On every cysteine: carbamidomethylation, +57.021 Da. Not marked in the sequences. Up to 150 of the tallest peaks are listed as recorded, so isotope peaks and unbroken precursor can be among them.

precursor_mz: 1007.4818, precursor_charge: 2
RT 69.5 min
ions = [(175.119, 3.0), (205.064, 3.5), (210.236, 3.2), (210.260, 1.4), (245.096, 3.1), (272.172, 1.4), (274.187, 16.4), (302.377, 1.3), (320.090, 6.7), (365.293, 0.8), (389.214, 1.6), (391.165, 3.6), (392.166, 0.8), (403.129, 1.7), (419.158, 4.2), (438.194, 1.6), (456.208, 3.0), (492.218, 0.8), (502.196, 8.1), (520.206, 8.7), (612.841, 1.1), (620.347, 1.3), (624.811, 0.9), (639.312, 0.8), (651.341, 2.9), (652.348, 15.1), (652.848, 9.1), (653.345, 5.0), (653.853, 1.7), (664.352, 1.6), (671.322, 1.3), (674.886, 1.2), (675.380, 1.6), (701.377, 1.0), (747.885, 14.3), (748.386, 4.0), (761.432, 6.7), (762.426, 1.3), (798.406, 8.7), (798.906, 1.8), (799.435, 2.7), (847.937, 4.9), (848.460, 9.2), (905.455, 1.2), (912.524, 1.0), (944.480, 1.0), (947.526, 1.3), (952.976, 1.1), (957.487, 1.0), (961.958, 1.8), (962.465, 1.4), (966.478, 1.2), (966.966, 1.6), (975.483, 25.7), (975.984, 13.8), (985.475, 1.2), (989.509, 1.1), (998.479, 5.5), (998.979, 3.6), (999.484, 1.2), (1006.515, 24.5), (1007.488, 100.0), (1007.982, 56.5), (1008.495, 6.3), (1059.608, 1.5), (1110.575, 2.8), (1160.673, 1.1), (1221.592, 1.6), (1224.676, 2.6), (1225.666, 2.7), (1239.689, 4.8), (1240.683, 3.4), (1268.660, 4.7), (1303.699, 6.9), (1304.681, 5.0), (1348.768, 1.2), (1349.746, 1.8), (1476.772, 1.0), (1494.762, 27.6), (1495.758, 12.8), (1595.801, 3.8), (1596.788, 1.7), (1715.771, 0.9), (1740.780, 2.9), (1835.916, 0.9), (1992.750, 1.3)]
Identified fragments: 175.119 is y1+ | 274.187 is y2+ | 389.214 is y3+ | 761.432 is y6+ | 848.460 is y7+ | 947.526 is y8+ | 1268.660 is y11+ | 1494.762 is y13+ | 747.885 is y13++ | 1595.801 is y14+ | 798.406 is y14++ | 847.937 is y15++ | 905.455 is y16++ | 205.064 is b2+ | 320.090 is b3+ | 419.158 is b4+ | 520.206 is b5+ | 1740.780 is b16+ | 456.208 is b5-CH4SO+ | 502.196 is b5-H2O+ | 391.165 is a4+ | 975.483 is p-CH4SO++ | 998.479 is p-H2O++ | 392.166 is a4+ 13C | 748.386 is y13++ 13C | 798.906 is y14++ 13C | 975.984 is p-CH4SO++ 13C | 998.979 is p-H2O++ 13C | 999.484 is p-H2O++ 13C2 | 1495.758 is y13+ 13C
Proposed peptide: M[+15.9949]GDVTPEGTYVSPFKDVR
Estimated confidence: 0.99
Molecular formula: C88H136N22O30S | Precursor mass error: -1.1 ppm | Bond coverage: 11 of 17 | Protein: Peroxisomal acyl-coenzyme A oxidase 3 (ACOX3, O15254) | Position in protein: 277-294 | Organism: Homo sapiens | Neutral mass: 2012.949 Da | Residues whose order the peaks leave open: M1-G2, P6-E7, G8-Y10, P13-K15

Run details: Origin (species): Homo sapiens. Recorded for this sample: material: cultured breast cancer cells. Protease used: trypsin. The fragments were produced by HCD.